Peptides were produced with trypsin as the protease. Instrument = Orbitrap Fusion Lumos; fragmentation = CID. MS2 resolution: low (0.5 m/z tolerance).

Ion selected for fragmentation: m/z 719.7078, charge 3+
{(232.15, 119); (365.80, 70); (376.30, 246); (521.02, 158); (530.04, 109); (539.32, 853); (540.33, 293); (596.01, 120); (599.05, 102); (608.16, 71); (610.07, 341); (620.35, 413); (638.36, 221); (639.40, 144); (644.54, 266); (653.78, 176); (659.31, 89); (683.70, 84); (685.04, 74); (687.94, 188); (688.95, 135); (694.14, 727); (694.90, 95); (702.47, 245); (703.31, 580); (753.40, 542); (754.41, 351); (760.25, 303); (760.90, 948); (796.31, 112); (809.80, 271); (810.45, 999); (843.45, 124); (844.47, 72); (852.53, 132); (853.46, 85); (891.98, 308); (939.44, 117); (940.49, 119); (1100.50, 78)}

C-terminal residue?
That is lysine (K).

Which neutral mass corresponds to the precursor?
Mass (neutral) 2156.102 Da, computed as (m/z − 1.00728) × 3.

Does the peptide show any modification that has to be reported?
Affirmative: a TMT 6/10/11-plex tag on the N-terminus, carbamidomethylation on C8 and a TMT 6/10/11-plex tag on K14.

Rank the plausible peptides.
* [+229.1629]-YEHALSQC[+57.0215]SVDVYK[+229.1629] (99%)

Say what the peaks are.
y1 (376.30) | y2 (539.32) | y3 (638.36) | y4 (753.40) | y5 (852.53) | y6 (939.44) | b3 (659.31) | b4^2 (365.80) | b5 (843.45) | b7^2 (530.04) | b8^2 (610.07) | b9^2 (653.78) | b10^2 (703.31) | b11^2 (760.25) | y3-H2O (620.35) | b9-H2O^2 (644.54) | y2 iso1 (540.33) | b5 iso1 (844.47) | y5 iso1 (853.46)

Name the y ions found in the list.
y1, y2, y3, y4, y5 and y6.

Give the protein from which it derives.
Dynactin subunit 1 (DCTN1, Q14203), residues 670 to 683.

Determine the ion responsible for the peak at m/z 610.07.
m/z 610.07 represents b8^2, namely the first 8 residues (YEHALSQC), charge 2+.